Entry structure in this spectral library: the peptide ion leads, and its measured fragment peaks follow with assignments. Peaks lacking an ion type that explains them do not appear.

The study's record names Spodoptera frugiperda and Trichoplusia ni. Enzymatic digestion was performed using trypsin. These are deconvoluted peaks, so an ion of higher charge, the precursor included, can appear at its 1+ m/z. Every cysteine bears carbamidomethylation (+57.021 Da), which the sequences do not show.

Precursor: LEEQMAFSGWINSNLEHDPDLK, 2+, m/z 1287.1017
472.277|100 [y4]
1724.815|76 [y15]
1394.688|52 [y12]
724.366|50 [y6]
260.196|38 [y2]
1281.599|36 [y11]
1871.929|29 [y16]
243.135|29 [b2]
1637.814|24 [y14]
1942.919|19 [y17]
258.109|19 [EQ internal]
500.239|19 [b4]
1580.778|17 [y13]
853.408|16 [y7]
372.178|15 [b3]
587.306|14 [y5]
702.316|14 [b6]
631.274|14 [b5]
387.151|12 [EEQ internal]
331.144|12 [QMA internal]
1080.539|9 [y9]
369.140|7 [EEQ-H2O internal]
966.498|6 [y8]
215.140|6 [a2]
213.087|5 [DP internal]
326.172|5 [PDL internal]
1278.589|5 [precursor-NH3^2+]
1264.604|4 [y11-NH3]
240.098|4 [EQ-H2O internal]
1707.805|4 [y15-NH3]
684.303|4 [b6-H2O]
518.193|4 [EEQM internal]
460.191|4 [EQMA internal]
Chance of being right: 99%

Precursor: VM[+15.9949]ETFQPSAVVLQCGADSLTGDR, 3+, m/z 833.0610
1051.447|100 [y10]
891.417|89 [y9]
1179.512|68 [y11]
1292.591|66 [y12]
989.441|50 [b9-H2O]
752.329|50 [b6]
648.331|39 [y6]
1162.483|37 [y11-NH3]
763.361|27 [y7]
1391.661|25 [y13]
918.401|19 [b8-H2O]
448.216|19 [y4]
175.119|16 [y1]
624.267|15 [b5]
355.200|9 [PSAV internal]
1106.519|8 [b10]
242.151|7 [LQ internal]
347.171|7 [y3]
247.112|7 [b2]
277.085|6 [M[+15.9949]E internal]
477.206|6 [b4]
454.266|5 [PSAVV internal]
581.248|5 [y11-H2O^2+]
Chance of being right: 99%

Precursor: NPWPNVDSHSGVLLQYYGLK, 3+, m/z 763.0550
1889.981|100 [y17]
159.092|34 [Imm-W]
1240.694|28 [y11]
398.182|24 [b3]
997.574|21 [y8]
381.157|20 [b3-NH3]
643.349|15 [y5]
884.494|14 [y7]
317.219|12 [y3]
771.408|12 [y6]
212.103|11 [b2]
480.285|10 [y4]
256.144|9 [PW-CO internal]
1153.663|9 [y10]
284.139|9 [PW internal]
195.076|8 [b2-NH3]
936.992|7 [y17-NH3^2+]
184.108|7 [a2]
311.172|4 [PNV internal]
147.113|4 [y1]
136.075|4 [Imm-Y]
426.201|3 [PNVD internal]
650.292|3 [PNVDSH internal]
129.103|2 [y1-H2O]
732.895|2 [y13^2+]
Chance of being right: 99%

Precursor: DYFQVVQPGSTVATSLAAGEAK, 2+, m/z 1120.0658
1359.715|100 [y15]
276.134|25 [FQ internal]
653.295|24 [b5]
1470.732|19 [y16-NH3]
279.097|18 [b2]
918.493|16 [y10]
554.228|16 [b4]
426.166|14 [b3]
546.288|11 [y6]
251.103|8 [a2]
120.081|6 [Imm-F]
746.407|4 [y8]
636.268|4 [b5-NH3]
228.135|3 [QV internal]
847.458|3 [y9]
1487.793|3 [y16]
752.364|3 [b6]
375.204|3 [FQV internal]
327.202|3 [QVV internal]
1341.685|3 [y15-H2O]
475.254|2 [y5]
404.221|2 [y4]
Chance of being right: 99%

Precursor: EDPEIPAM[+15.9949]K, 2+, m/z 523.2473
801.419|100 [y7]
462.239|70 [y4]
398.240|23 [y4-CH4SO]
737.421|22 [y7-CH4SO]
575.324|19 [y5]
324.120|11 [b3-H2O]
453.162|10 [b4-H2O]
704.362|10 [y6]
340.187|9 [PEI internal]
217.082|9 [a2]
147.113|7 [y1]
316.132|6 [PAM[+15.9949] internal]
245.077|6 [b2]
129.102|6 [y1-H2O]
227.065|5 [b2-H2O]
294.148|3 [y2]
640.367|3 [y6-CH4SO]
444.225|3 [y4-H2O]
511.323|2 [y5-CH4SO]
Chance of being right: 99%